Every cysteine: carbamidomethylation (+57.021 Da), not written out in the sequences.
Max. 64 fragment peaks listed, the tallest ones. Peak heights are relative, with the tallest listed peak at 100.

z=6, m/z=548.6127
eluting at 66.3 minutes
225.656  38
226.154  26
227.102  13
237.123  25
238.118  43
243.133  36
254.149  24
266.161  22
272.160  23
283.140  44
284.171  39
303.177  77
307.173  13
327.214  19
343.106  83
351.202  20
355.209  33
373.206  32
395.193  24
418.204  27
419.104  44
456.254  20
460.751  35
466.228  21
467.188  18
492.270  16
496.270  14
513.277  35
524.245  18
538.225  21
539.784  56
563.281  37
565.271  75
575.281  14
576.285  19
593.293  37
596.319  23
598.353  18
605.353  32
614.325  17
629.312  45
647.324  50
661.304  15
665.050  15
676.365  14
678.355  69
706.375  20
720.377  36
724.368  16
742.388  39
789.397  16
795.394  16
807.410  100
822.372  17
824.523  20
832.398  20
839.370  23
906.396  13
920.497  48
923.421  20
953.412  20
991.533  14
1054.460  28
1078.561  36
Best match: K[Hex]VADALTNAVAHVDDMPNALSALSDLHAHK
Estimated confidence: 40%
Observed mass: 3285.633 Da
Annotated peaks:
int. ALS-H2O: 254.149
y2-H2O+: 266.161
int. ALS: 272.160
int. PNA: 283.140
y2+: 284.171
y5++: 303.177
y3+: 355.209
y8++: 460.751
int. HVDD: 467.188
y4+: 492.270
y9++: 496.270
y10++: 539.784
b4+: 576.285
y5+: 605.353
b5-H2O+: 629.312
b5+: 647.324
y6+: 720.377
b6-H2O+: 742.388
y7-H2O+: 789.397
y7+: 807.410
y8+: 920.497
y9+: 991.533
y10+: 1078.561

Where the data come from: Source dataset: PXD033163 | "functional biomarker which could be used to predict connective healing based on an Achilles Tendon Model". The biological source of the sample is Homo sapiens. Sample conditions: material: Achilles tendon biopsy; clinical group: acute Achilles tendon rupture; method: C18 nanoLC, Q Exactive HF, data-dependent HCD. The sample was digested using trypsin. Which fragmentation method? HCD.